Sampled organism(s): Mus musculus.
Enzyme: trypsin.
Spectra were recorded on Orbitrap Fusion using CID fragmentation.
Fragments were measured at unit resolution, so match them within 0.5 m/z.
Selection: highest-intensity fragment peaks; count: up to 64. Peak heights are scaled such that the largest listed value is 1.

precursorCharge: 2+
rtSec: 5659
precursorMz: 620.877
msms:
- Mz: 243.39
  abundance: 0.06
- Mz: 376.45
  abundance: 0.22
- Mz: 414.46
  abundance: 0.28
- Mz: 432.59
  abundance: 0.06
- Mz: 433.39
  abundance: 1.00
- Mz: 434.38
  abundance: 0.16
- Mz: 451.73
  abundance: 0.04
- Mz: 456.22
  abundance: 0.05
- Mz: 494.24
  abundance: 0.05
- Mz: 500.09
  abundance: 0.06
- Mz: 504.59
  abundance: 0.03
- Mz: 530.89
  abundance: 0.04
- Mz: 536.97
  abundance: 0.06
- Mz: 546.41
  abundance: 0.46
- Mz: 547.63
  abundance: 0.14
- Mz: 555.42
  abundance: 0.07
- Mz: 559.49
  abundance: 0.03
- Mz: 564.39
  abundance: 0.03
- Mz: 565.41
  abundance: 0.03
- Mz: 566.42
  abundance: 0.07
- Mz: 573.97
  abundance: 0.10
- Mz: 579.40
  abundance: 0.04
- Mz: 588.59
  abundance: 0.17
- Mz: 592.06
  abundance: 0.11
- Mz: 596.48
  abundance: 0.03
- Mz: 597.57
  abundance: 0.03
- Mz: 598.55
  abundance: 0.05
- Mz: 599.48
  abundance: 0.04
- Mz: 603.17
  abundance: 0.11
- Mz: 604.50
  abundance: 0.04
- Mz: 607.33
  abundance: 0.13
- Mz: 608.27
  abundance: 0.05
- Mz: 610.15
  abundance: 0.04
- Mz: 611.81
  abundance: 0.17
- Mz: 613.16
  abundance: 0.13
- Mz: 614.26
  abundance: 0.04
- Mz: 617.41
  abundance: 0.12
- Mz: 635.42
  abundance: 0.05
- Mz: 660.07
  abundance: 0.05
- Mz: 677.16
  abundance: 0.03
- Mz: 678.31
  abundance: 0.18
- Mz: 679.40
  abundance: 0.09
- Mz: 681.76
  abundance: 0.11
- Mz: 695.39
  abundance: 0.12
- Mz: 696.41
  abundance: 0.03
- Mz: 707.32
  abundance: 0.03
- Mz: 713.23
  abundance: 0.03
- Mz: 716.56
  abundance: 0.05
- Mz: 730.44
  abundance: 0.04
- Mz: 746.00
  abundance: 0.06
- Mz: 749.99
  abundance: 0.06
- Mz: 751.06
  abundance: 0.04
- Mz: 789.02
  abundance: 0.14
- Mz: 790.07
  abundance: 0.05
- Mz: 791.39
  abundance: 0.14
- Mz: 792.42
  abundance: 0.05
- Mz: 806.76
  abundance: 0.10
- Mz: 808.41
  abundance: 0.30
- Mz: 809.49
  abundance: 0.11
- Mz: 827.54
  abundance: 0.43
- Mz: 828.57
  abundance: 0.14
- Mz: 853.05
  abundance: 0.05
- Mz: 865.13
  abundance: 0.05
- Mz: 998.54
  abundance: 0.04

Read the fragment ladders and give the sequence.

Precursor m/z 620.877 at 2+ works out to 1239.739 Da neutral mass.

y ions in order from the C-terminus, measured from water plus a proton (19.018):
y1 376.45: +357.43 = K(+229.16)
y2 433.39: +56.94 = G
y3 546.41: +113.02 = L/I
y4 617.41: +71.00 = A
y5 730.44: +113.03 = L/I
y6 827.54: +97.10 = P
y8 998.54: +171.00 = perhaps G + N (order unknown)
Final y -> MH+: 242.21 = perhaps E + L/I, or N + Q (order unknown)

b ions read from the N-terminal end; the starting point is a proton (1.007):
b? 695.39: +694.38 = a gap that this step does not resolve
b? 808.41: +113.02 = L/I
Step from the last b ion to MH+ less water: 414.33 = perhaps G + K(+229.16) (order unknown)

These singly charged ions give only part of the sequence: <242.21><171.00>PLALGK[+229.1629]. L stands for leucine or isoleucine, which have the same mass.

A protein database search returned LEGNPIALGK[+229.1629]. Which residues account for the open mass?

LE weighs 242.127, for the gap of 242.21.
GN weighs 171.064, for the gap of 171.00.
Its calculated mass is 1239.739 Da, and the precursor gives 1239.739.

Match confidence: 0.99
Labelled peaks: [(376.45, "y1"), (414.46, "y6++ or b4"), (433.39, "y2"), (434.38, "y2 iso1"), (494.24, "b5-NH3"), (546.41, "y3"), (607.33, "b6-NH3"), (608.27, "b6-NH3 iso1"), (611.81, "precursor-H2O++"), (617.41, "y4"), (678.31, "b7-NH3"), (679.40, "b7-NH3 iso1"), (695.39, "b7"), (696.41, "b7 iso1"), (730.44, "y5"), (791.39, "b8-NH3"), (792.42, "b8-NH3 iso1"), (808.41, "b8"), (809.49, "b8 iso1"), (827.54, "y6"), (828.57, "y6 iso1"), (998.54, "y8")]